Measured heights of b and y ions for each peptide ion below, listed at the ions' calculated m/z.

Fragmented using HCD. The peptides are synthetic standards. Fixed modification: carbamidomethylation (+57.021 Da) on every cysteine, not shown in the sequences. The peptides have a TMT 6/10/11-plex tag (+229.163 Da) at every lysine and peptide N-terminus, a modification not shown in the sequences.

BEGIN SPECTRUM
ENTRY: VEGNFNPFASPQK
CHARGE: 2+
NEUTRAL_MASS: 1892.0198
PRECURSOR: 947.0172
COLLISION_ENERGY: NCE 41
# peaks
329.239[48][b1] 376.276[59][y1] 458.281[43][b2] 504.334[13][y2] 515.303[22][b3]
601.387[100][y3] 629.346[70][b4] 688.419[38][y4] 759.456[15][y5] 776.414[29][b5]
890.457[61][b6] 906.525[4][y6] 987.510[7][b7] 1003.577[17][y7] 1134.578[8][b8]
1205.615[4][b9] 1292.647[1][b10]
END SPECTRUM

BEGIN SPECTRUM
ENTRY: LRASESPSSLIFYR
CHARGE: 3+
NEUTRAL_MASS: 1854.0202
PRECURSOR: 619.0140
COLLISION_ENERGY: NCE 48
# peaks
175.119[100][y1] 250.181[18][b2++] 285.700[3][b3++] 329.216[6][b4++] 338.182[13][y2]
343.254[29][b1] 393.737[16][b5++] 437.253[15][b6++] 485.251[25][y3] 485.780[4][b7++]
499.355[5][b2] 529.296[21][b8++] 572.812[23][b9++] 598.335[20][y4] 629.354[4][b10++]
711.419[8][y5] 786.467[11][b5] 798.451[12][y6] 873.499[6][b6] 885.483[15][y7]
982.536[9][y8] 1069.568[3][y9] 1144.616[3][b9]
END SPECTRUM

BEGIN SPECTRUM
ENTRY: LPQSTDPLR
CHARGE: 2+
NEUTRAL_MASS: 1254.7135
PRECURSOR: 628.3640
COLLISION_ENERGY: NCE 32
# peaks
175.119[16][y1] 343.254[36][b1] 385.256[100][y3] 457.241[3][y8++] 568.366[3][b3]
655.398[2][b4] 688.362[2][y6] 756.445[2][b5] 816.421[1][y7] 871.472[59][b6]
913.474[35][y8] 1081.609[3][b8]
END SPECTRUM

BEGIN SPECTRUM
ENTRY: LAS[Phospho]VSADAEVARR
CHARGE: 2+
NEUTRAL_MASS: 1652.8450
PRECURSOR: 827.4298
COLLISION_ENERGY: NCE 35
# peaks
175.119[100][y1] 331.220[5][y2] 343.254[56][b1] 402.257[3][y3] 414.291[38][b2]
501.326[20][y4] 701.405[37][y6] 887.469[4][y8] 953.454[4][b7] 974.501[5][y9]
1073.570[11][y10]
END SPECTRUM

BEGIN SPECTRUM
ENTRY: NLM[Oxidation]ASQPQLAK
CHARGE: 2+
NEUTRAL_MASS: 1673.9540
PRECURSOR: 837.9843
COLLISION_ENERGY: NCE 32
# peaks
344.213[35][b1] 376.276[39][y1] 447.313[30][y2] 457.297[28][b2] 560.397[16][y3]
604.333[12][b3] 675.370[9][b4] 688.456[4][y4] 762.402[9][b5] 785.508[100][y5]
890.460[27][b6] 913.567[9][y6] 1000.599[17][y7] 1071.636[16][y8] 1115.572[4][b8]
1218.671[4][y9] 1228.656[5][b9] 1299.693[5][b10] 1331.755[2][y10]
END SPECTRUM

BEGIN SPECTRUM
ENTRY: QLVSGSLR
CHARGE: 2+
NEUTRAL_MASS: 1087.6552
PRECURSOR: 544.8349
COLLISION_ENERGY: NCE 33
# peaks
175.119[100][y1] 288.203[5][y2] 358.229[59][b1] 375.235[2][y3] 432.257[8][y4]
471.313[41][b2] 519.289[24][y5] 570.381[50][b3] 618.357[31][y6] 657.413[15][b4]
714.435[20][b5] 731.441[51][y7] 801.467[55][b6] 914.551[24][b7]
END SPECTRUM

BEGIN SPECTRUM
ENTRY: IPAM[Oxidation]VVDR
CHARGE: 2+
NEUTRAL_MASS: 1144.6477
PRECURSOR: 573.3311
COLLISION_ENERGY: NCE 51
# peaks
175.119[100][y1] 290.146[7][y2] 343.254[53][b1] 389.214[6][y3] 440.307[4][b2]
488.283[9][y4] 511.344[26][b3] 658.380[2][b4]
END SPECTRUM

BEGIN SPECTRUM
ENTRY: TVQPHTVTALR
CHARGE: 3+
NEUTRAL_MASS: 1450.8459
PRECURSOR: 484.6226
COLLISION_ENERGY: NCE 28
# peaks
175.119[16][y1] 280.182[4][y5++] 331.218[5][b1] 359.240[4][y3] 396.732[48][b5++]
399.235[7][y7++] 430.286[27][b2] 447.256[36][b6++] 447.761[46][y8++] 460.288[27][y4]
496.790[7][b7++] 547.314[5][b8++] 558.345[96][b3] 559.356[64][y5] 582.832[7][b9++]
639.374[5][b10++] 660.404[100][y6] 792.457[2][b5] 797.463[14][y7] 894.516[12][y8]
END SPECTRUM